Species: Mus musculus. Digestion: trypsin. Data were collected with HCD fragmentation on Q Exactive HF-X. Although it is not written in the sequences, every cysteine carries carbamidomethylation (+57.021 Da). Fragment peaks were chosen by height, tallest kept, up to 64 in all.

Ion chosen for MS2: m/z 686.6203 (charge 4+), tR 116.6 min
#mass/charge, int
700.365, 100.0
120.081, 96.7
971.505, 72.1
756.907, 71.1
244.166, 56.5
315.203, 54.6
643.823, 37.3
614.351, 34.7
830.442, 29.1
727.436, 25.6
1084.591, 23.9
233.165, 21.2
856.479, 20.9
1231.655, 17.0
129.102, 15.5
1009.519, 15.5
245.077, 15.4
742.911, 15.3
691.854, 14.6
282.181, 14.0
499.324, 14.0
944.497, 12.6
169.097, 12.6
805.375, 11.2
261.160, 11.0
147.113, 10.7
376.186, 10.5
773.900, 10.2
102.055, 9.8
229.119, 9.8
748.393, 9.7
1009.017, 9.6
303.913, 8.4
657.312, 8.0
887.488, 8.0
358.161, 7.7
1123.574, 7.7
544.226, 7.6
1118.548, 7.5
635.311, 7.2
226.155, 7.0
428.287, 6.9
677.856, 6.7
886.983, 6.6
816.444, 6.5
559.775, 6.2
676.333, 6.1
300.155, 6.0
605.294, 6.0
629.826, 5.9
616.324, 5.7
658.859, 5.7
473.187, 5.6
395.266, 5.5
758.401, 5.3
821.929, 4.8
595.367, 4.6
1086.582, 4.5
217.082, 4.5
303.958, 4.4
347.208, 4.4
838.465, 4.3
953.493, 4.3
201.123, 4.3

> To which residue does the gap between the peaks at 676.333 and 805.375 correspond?
The match is glutamate (E): gap 129.042, residue mass 129.043.

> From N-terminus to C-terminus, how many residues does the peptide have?
A total of 25 residues.

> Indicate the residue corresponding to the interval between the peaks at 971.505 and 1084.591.
The peaks are 113.086 apart, matching leucine or isoleucine (L/I) with residue mass 113.084.

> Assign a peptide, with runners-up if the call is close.
KAFEEAEKNAPAIIFIDELDAIAPK 0.99

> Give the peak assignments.
immonium E	102.06
immonium F	120.08
y1-H2O	129.10
y1	147.11
int. AP	169.10
int. ID-CO	201.12
int. DE-CO	217.08
y2-H2O	226.16
int. ID	229.12
int. IF-CO	233.17
y2	244.17
int. DE	245.08
int. IF	261.16
int. PAI	282.18
int. LDA	300.16
y3	315.20
b3	347.21
int. IDE	358.16
int. FID	376.19
int. PAII	395.27
y4	428.29
int. DELD	473.19
y5	499.32
b10²⁺	559.78
b5	605.29
y6	614.35
b12-NH3²⁺	635.31
b12²⁺	643.82
b6	676.33
b13-NH3²⁺	691.85
b13²⁺	700.37
y7	727.44
b14-NH3²⁺	748.39
b14²⁺	756.91
b7	805.38
b15-NH3²⁺	821.93
b15²⁺	830.44
y8-H2O	838.47
y8	856.48
b16²⁺	886.98
b16²⁺+i	887.49
b17²⁺	944.50
y9-H2O	953.49
y9	971.51
b18²⁺	1009.02
b18²⁺+i	1009.52
y10	1084.59
b10	1118.55
y11	1231.66

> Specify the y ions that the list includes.
y1, y2, y3, y4, y5, y6, y7, y8, y9, y10 and y11.

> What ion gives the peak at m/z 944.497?
m/z 944.497 represents b17²⁺, namely the first 17 residues (KAFEEAEKNAPAIIFID), charge 2+.

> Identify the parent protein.
Transitional endoplasmic reticulum ATPase (Vcp, Q01853), residues 288 to 312.